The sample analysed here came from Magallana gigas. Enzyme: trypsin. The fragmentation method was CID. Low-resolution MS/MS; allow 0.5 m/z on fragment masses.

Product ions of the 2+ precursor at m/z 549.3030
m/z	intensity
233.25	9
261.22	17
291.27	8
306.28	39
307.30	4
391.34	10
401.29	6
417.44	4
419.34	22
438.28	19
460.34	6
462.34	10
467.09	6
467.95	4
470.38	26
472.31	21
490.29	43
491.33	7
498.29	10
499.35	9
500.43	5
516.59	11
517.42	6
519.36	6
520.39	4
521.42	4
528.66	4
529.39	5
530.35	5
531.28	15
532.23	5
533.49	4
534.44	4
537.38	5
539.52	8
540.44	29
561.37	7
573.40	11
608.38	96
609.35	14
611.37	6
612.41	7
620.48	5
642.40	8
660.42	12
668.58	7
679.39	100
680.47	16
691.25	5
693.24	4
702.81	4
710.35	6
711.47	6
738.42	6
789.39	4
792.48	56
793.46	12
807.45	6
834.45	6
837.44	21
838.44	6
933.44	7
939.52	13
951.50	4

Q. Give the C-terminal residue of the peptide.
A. Residue: lysine (K).

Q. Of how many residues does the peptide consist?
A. 11 residues in total.

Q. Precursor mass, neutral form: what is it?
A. Using (m/z − 1.00728) × 2, the mass is 1096.591 Da.

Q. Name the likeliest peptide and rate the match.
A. TGFLAGLFGSK (0.99)

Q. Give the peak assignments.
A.
- y3, 291.27
- b3, 306.28
- a4, 391.34
- b4-H2O, 401.29
- b4, 419.34
- y4, 438.28
- a5, 462.34
- y9++, 470.38
- b5-H2O, 472.31
- b5, 490.29
- b5 isotope, 491.33
- a6, 519.36
- b6-H2O, 529.39
- p-H2O++, 540.44
- y6, 608.38
- y6 isotope, 609.35
- b7-H2O, 642.40
- b7, 660.42
- y7, 679.39
- y7 isotope, 680.47
- b8-H2O, 789.39
- y8, 792.48
- y8 isotope, 793.46
- b8, 807.45
- b10-H2O, 933.44
- y9, 939.52
- b10, 951.50